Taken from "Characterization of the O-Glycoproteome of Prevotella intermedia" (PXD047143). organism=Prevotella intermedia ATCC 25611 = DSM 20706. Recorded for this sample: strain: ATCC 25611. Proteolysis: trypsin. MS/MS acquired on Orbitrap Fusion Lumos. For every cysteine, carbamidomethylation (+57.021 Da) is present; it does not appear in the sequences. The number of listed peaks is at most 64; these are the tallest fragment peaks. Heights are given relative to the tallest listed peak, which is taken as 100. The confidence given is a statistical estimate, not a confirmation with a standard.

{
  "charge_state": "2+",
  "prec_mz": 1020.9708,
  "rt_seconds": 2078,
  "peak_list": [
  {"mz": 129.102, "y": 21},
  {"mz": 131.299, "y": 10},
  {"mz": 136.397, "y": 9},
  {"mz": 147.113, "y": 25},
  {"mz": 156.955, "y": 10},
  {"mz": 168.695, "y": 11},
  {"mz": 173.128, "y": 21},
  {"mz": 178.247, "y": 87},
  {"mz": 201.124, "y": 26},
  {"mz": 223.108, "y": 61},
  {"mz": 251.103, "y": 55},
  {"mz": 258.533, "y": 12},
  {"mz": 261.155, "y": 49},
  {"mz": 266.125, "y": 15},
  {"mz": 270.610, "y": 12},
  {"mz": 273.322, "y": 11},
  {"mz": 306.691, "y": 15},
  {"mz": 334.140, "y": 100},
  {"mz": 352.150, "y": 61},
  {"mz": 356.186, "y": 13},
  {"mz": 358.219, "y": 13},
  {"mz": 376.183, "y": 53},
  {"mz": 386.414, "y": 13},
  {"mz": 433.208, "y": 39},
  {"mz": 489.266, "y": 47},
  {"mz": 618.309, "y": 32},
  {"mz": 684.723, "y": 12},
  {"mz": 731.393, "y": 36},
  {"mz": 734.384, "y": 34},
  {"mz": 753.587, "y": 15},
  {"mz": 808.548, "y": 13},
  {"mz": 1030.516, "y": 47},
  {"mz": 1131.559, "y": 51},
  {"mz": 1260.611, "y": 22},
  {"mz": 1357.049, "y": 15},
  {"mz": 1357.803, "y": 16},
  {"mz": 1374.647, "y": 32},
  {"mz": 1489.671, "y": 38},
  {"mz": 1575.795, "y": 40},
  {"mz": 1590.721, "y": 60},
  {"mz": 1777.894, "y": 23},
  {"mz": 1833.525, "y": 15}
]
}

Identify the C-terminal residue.
K, that is, lysine.

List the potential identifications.
SYTVTDNETGNQLEIDNK
Confidence: confident, 99%

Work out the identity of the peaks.
b3-H2O = 334.140 | b3 = 352.150 | a2 = 223.108 | y14 = 1590.721 | b2 = 251.103 | y3 = 376.183 | y10 = 1131.559 | y2 = 261.155 | y9 = 1030.516 | y4 = 489.266 | b4-H2O = 433.208 | y13 = 1489.671 | y6 = 731.393 | y12 = 1374.647 | y5 = 618.309 | TV internal = 201.124 | y1 = 147.113 | y11 = 1260.611 | TV-CO internal = 173.128 | y1-H2O = 129.102

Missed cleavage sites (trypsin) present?
No.